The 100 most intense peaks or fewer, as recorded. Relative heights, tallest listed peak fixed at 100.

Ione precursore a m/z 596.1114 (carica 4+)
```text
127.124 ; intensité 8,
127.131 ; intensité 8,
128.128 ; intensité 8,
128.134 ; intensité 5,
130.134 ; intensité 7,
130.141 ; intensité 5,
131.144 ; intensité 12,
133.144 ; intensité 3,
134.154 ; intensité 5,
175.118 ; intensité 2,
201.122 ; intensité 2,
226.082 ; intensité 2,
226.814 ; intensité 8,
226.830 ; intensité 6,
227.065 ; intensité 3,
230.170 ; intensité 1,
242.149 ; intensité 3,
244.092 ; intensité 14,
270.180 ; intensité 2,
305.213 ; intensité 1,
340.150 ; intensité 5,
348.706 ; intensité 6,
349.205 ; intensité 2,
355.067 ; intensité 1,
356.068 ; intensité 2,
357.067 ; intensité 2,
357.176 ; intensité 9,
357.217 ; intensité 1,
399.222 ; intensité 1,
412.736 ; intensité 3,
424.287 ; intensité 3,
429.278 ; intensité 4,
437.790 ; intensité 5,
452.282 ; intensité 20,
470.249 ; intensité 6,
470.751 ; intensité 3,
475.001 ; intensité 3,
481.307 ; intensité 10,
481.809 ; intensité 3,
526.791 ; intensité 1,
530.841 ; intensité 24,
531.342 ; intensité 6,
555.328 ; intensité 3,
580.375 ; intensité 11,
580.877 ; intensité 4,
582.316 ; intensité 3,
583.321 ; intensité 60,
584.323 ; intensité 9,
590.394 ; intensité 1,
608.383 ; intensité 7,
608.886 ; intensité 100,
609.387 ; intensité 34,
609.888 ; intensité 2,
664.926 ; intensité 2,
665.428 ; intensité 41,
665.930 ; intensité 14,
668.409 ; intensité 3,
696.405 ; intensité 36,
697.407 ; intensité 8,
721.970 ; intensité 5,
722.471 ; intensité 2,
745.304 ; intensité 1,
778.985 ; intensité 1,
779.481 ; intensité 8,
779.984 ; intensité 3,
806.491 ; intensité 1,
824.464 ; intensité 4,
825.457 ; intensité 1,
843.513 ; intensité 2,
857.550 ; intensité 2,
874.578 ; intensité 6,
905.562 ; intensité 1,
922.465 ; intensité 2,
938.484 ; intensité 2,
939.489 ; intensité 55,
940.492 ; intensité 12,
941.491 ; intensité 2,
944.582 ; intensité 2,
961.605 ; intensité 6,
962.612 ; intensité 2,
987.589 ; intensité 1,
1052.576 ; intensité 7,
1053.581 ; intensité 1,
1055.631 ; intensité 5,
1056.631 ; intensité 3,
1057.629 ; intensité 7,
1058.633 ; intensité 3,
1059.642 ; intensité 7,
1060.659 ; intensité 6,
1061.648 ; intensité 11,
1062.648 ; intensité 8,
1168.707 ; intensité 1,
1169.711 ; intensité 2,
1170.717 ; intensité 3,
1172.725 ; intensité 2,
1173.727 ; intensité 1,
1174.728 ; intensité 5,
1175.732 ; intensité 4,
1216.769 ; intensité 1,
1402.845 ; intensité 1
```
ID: [TMTpro]-FMLQDLLGVVSPGLK[TMTpro]R
Confidence: almost certain, 99%
Also possible: none in contention
Elemental formula: C97[13C]14H187N23[15N]4O27S; Error: +0.1 ppm; Explained intensity: 81%; Cleavages seen: 12 of 15; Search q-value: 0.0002; Stretches of unproven order: P12-K15
Fragment ions:
127.124 reporter ion
127.131 reporter ion
128.128 reporter ion
128.134 reporter ion
130.134 reporter ion
130.141 reporter ion
131.144 reporter ion
133.144 reporter ion
134.154 reporter ion
175.118 y_1
242.149 internal LQ
244.092 internal QD
270.180 internal LGV
305.213 intact tag
357.176 internal LQD
399.222 internal DLLG
424.287 a_1
429.278 y_5-NH3(2+)
437.790 y_5(2+)
452.282 b_1
481.307 y_6(2+)
481.809 y_6(2+)+i
530.841 y_7(2+)
531.342 y_7(2+)+i
555.328 a_2
580.375 y_8(2+)
580.877 y_8(2+)+i
583.321 b_2
584.323 b_2+i
590.394 y_2-NH3
608.886 y_9(2+)
609.387 y_9(2+)+i
609.888 y_9(2+)+2i
665.428 y_10(2+)
665.930 y_10(2+)+i
668.409 a_3
696.405 b_3
697.407 b_3+i
721.970 y_11(2+)
722.471 y_11(2+)+i
779.481 y_12(2+)
779.984 y_12(2+)+i
824.464 b_4
843.513 y_13(2+)
857.550 y_5-NH3
874.578 y_5
922.465 b_5-NH3
939.489 b_5
940.492 b_5+i
941.491 b_5+2i
944.582 y_6-NH3
961.605 y_6
962.612 y_6+i
1052.576 b_6
1053.581 b_6+i
1216.769 y_9

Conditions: The peptides result from digestion with trypsin. Acquisition was done on Orbitrap Fusion Lumos.